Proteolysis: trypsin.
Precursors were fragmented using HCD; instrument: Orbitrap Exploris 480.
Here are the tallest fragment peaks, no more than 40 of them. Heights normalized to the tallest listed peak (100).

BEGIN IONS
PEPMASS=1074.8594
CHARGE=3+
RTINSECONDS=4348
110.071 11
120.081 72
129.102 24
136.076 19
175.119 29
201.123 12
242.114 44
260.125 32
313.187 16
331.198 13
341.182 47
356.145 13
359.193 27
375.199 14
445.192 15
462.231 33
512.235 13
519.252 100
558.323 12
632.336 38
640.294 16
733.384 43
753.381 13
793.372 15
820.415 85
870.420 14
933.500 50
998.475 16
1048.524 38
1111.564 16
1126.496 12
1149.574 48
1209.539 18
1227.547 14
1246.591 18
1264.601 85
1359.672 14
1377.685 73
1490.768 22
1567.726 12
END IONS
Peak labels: 175.119 = y1 +R | 375.199 = y3 +AE | 462.231 = y4 +S | 519.252 = y5 +G | 632.336 = y6 +L | 733.384 = y7 +T | 820.415 = y8 +S | 933.500 = y9 +L | 1048.524 = y10 +D | 1149.574 = y11 +T | 1264.601 = y12 +D | 1377.685 = y13 +L | 1490.768 = y14 +I | 260.125 = b3 +TGT | 359.193 = b4 +V | 870.420 = b9 | 998.475 = b10 +Q | 1111.564 = b11 +L | 1246.591 = y12-H2O | 1359.672 = y13-H2O | 242.114 = b3-H2O | 341.182 = b4-H2O | 1567.726 = b16-H2O | 331.198 = a4 | 201.123 = TV internal | 356.145 = PEE internal | 445.192 = LDTD internal | 512.235 = PEEGV internal | 640.294 = PEEGVQ internal | 120.081 = Imm-F
Proposed sequence: TGTVPEEGVQLNSGDTFILDTDLSTLGSAER
Probability: 0.99
Elemental formula: C136H220N36O54
Precursor mass error: -0.4 ppm
Backbone bonds with an ion: 18 of 30
Order taken from the database: T1-T3, P5-V9, N12-F17, A29-E30